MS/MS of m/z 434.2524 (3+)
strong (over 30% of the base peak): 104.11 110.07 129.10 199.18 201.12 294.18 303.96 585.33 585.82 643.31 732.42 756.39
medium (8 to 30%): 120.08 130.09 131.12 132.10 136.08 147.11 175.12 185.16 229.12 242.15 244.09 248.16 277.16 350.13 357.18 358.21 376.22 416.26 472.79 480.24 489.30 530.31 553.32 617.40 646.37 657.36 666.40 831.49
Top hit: LQDLVDKLQTK (confidence 99%)
Mass error: -3.4 ppm
Matched intensity: 35%
Cleavages seen: 9 of 10
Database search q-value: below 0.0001
From protein: Myosin-4 (Myh4, Q5SX39)
Position in protein: 1868-1878
Taxon: Mus musculus
Observed mass: 1299.735 Da
Residues whose order the peaks leave open: L1-Q2
Annotated peaks: 129.10 is y1-H2O, 130.09 is y1-NH3, 147.11 is y1, 242.15 is b2, 248.16 is y2, 357.18 is b3, 358.21 is y3-H2O, 376.22 is y3, 472.79 is y8++, 489.30 is y4, 530.31 is y9++, 585.33 is y10-H2O++, 585.82 is y10-NH3++, 617.40 is y5, 732.42 is y6, 831.49 is y7

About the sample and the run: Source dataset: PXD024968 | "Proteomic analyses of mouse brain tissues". The sample derives from Mus musculus. The sample was digested using trypsin. Instrument used: Q Exactive HF. Fragmentation used: HCD.